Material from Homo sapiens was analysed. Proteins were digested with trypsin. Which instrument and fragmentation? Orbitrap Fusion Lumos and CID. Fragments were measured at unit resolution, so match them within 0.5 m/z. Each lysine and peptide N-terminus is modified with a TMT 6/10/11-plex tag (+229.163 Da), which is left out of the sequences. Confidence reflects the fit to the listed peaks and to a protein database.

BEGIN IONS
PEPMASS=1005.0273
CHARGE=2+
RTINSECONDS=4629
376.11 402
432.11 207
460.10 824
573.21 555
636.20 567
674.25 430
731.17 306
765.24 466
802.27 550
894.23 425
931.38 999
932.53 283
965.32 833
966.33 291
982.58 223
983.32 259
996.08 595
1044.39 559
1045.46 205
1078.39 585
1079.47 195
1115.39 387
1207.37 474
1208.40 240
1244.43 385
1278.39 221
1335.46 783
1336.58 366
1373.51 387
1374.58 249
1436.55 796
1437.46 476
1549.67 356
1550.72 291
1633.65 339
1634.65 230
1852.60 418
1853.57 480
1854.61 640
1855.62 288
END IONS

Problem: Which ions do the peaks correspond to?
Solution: 376.11 -> y1 +K, 636.20 -> y3 +ME, 765.24 -> y4 +E, 894.23 -> y5 +E, 965.32 -> y6 +A, 1078.39 -> y7 +I, 1207.37 -> y8 +E, 1278.39 -> y9 +A, 1335.46 -> y10 +G, 1436.55 -> y11 +T, 1549.67 -> y12 +I, 460.10 -> b2 +TE, 573.21 -> b3 +I, 674.25 -> b4 +T, 731.17 -> b5 +G, 802.27 -> b6 +A, 931.38 -> b7 +E, 1044.39 -> b8 +I, 1115.39 -> b9 +A, 1244.43 -> b10 +E, 1373.51 -> b11 +E, 1633.65 -> b13 +ME, 432.11 -> a2, 996.08 -> prec-H2O++, 932.53 -> b7 M+1, 966.33 -> y6 M+1, 1045.46 -> b8 M+1, 1079.47 -> y7 M+1, 1208.40 -> y8 M+1, 1336.58 -> y10 M+1, 1374.58 -> b11 M+1, 1437.46 -> y11 M+1, 1550.72 -> y12 M+1, 1634.65 -> b13 M+1

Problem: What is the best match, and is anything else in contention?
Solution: TEITGAEIAEEMEK 99%

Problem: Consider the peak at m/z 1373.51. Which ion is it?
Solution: The peak at m/z 1373.51 belongs to b11, i.e. the first 11 residues (TEITGAEIAEE), charge 1+.

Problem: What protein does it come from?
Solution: Arf-GAP with SH3 domain, ANK repeat and PH domain-containing protein 1 (ASAP1, Q9ULH1), residues 196 to 209.